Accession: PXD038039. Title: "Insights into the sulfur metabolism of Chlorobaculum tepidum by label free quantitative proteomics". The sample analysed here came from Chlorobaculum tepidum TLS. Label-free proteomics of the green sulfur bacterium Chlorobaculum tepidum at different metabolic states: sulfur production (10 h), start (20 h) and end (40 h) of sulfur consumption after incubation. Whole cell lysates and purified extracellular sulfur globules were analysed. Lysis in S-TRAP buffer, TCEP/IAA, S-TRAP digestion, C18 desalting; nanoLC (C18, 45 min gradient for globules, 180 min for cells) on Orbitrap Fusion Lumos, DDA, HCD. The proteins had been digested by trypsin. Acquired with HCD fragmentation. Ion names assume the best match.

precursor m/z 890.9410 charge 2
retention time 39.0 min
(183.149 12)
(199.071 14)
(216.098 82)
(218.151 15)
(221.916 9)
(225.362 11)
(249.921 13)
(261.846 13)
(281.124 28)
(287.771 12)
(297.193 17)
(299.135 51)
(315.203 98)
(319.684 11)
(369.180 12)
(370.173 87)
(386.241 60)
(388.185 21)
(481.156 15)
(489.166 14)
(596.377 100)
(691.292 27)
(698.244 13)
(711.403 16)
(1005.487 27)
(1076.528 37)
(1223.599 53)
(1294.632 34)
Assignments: none made
Interpretation: no confident match